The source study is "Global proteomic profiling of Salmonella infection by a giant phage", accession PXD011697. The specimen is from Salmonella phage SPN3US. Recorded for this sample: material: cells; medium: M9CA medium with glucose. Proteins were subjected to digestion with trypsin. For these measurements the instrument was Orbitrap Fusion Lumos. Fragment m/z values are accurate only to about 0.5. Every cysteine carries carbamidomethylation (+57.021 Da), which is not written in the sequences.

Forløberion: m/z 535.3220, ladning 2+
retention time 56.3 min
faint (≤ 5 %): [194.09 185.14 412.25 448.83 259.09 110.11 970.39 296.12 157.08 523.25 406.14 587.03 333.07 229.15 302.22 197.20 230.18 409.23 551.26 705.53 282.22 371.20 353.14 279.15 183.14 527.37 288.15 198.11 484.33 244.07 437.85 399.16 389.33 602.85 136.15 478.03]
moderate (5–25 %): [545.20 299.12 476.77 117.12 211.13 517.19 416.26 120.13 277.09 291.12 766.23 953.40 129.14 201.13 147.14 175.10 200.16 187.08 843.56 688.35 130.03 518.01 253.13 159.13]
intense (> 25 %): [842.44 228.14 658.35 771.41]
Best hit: VQALLEQLR
Confidence: 0.99
Other possibilities: n/a
Modified residues: none; Theoretical neutral mass: 1068.6291 Da; Precursor mass error: +0.3 ppm; Matched intensity: 57%; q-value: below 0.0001; Neutral mass: 1068.629 Da; Order taken from the database: V1-Q2
Peak identities:
y1-H2O	157.08
y1	175.10
a2	200.16
b2-NH3	211.13
b2	228.14
b3-NH3	282.22
y2	288.15
b3	299.12
y3-NH3	399.16
b4	412.25
y3	416.26
y8-H2O++	476.77
y4	545.20
y5	658.35
y6	771.41
y7	842.44
y7 M+1	843.56